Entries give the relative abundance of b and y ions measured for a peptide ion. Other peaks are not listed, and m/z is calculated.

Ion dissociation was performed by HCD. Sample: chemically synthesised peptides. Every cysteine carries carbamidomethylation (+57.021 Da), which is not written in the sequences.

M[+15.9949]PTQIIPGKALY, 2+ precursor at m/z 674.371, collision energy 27
182.081(70) [y1]
245.095(180) [b2]
295.165(90) [y2]
346.143(50) [b3]
366.202(20) [y3]
474.202(120) [b4]
491.773(20) [b9^2]
494.297(30) [y4]
527.292(260) [b10^2]
551.319(30) [y5]
552.327(30) [y10^2]
583.834(150) [b11^2]
587.286(280) [b5]
600.853(50) [y11^2]
648.372(1000) [y6]
700.370(530) [b6]
761.456(280) [y7]
797.423(10) [b7]
854.444(30) [b8]
874.540(100) [y8]
982.539(20) [b9]
1002.598(60) [y9]
1053.576(50) [b10]
1103.646(70) [y10]
1166.660(10) [b11]
1200.699(20) [y11]

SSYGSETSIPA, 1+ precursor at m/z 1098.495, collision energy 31
187.108(1000) [y2]
395.156(755) [b4]
611.231(796) [b6]
712.278(388) [b7]
799.310(531) [b8]
912.395(490) [b9]

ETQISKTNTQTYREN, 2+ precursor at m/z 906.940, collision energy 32
231.098(40) [b2]
359.156(680) [b3]
418.204(110) [y3]
472.240(160) [b4]
559.272(80) [b5]
581.268(140) [y4]
627.807(110) [y10^2]
671.323(230) [y11^2]
682.315(220) [y5]
687.367(40) [b6]
727.865(160) [y12^2]
776.392(70) [b13^2]
788.415(100) [b7]
791.895(170) [y13^2]
810.374(150) [y6]
840.913(150) [b14^2]
842.418(190) [y14^2]
902.458(40) [b8]
911.422(230) [y7]
1025.465(430) [y8]
1126.512(970) [y9]
1254.607(410) [y10]
1341.639(1000) [y11]
1454.723(240) [y12]

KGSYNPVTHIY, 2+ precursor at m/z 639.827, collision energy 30
186.124(60) [b2]
273.156(30) [b3]
295.165(70) [y2]
324.161(60) [b6^2]
373.695(40) [b7^2]
432.224(40) [y3]
436.219(50) [b4]
492.749(440) [b9^2]
533.272(230) [y4]
549.291(180) [b10^2]
550.262(140) [b5]
632.340(20) [y5]
647.315(20) [b6]
729.393(180) [y6]
746.383(1000) [b7]
843.436(50) [y7]
847.431(170) [b8]
984.490(130) [b9]
1093.531(30) [y9]
1150.553(100) [y10]

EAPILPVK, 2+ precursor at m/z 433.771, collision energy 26
147.113(60) [y1]
201.087(40) [b2]
333.731(1000) [y6^2]
343.234(290) [y3]
369.250(10) [y7^2]
456.318(170) [y4]
569.402(80) [y5]
666.455(240) [y6]

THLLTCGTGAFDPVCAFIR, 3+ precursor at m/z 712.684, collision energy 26
175.119(20) [y1]
239.114(50) [b2]
288.203(20) [y2]
352.198(70) [b3]
431.734(760) [y7^2]
435.271(60) [y3]
442.718(20) [b8^2]
465.282(60) [b4]
471.229(170) [b9^2]
489.247(220) [y8^2]
506.309(90) [y4]
506.748(130) [b10^2]
562.781(30) [y9^2]
566.330(20) [b5]
580.282(30) [b11^2]
637.795(50) [b12^2]
666.339(300) [y5]
686.322(10) [b13^2]
726.360(60) [b6]
765.408(100) [y6]
783.382(20) [b7]
862.460(1000) [y7]
884.429(90) [b8]
941.451(180) [b9]
977.487(400) [y8]
1012.488(410) [b10]
1124.556(190) [y9]
1159.556(70) [b11]
1195.593(20) [y10]
1252.614(20) [y11]
1274.583(250) [b12]

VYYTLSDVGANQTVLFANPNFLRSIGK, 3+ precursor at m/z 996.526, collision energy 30
147.113(57) [y1]
204.134(57) [y2]
263.139(1000) [b2]
404.250(57) [y4]
426.202(257) [b3]
516.303(57) [y9^2]
527.250(200) [b4]
560.352(57) [y5]
608.844(29) [y11^2]
640.334(143) [b5]
673.436(57) [y6]
842.393(114) [b7]
960.029(171) [y17^2]
995.547(200) [y18^2]
1024.058(771) [y19^2]
1031.600(657) [y9]
1073.592(371) [y20^2]
1131.105(229) [y21^2]
1145.643(400) [y10]
1174.621(829) [y22^2]
1216.680(400) [y11]
1231.164(286) [y23^2]
1281.687(257) [y24^2]
1363.219(171) [y25^2]
1363.748(600) [y12]
1476.832(400) [y13]
1575.901(143) [y14]
1676.948(57) [y15]

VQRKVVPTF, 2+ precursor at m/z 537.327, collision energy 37
166.086(220) [y1]
228.134(40) [b2]
267.134(290) [y2]
306.203(40) [b5^2]
355.737(80) [b6^2]
364.187(420) [y3]
384.235(90) [b3]
404.264(80) [b7^2]
454.787(80) [b8^2]
463.255(30) [y4]
512.330(130) [b4]
611.399(460) [b5]
710.467(1000) [b6]
846.520(30) [y7]
908.568(30) [b8]
974.578(30) [y8]

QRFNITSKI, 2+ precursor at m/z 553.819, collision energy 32
132.102(80) [y1]
260.197(410) [y2]
273.643(30) [b4^2]
285.167(80) [b2]
330.185(40) [b5^2]
347.229(180) [y3]
380.709(50) [b6^2]
432.235(30) [b3]
448.277(100) [y4]
488.272(140) [b8^2]
546.278(300) [b4]
561.361(30) [y5]
659.362(520) [b5]
760.410(790) [b6]
822.472(30) [y7]
847.442(1000) [b7]
975.537(170) [b8]

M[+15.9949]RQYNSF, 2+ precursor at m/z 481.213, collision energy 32
166.086(1000) [y1]
253.118(600) [y2]
304.144(240) [b2]
398.674(220) [b6^2]
432.202(490) [b3]
595.266(740) [b4]
709.309(820) [b5]
796.341(320) [b6]

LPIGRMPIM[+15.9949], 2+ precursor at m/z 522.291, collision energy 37
166.053(730) [y1]
211.144(380) [b2]
279.137(60) [y2]
324.228(10) [b3]
334.699(30) [b6^2]
376.190(110) [y3]
383.226(140) [b7^2]
465.749(350) [y8^2]
507.231(30) [y4]
537.351(60) [b5]
663.332(20) [y5]
668.391(140) [b6]
720.353(1000) [y6]
765.444(320) [b7]
833.437(720) [y7]
878.528(90) [b8]
930.490(230) [y8]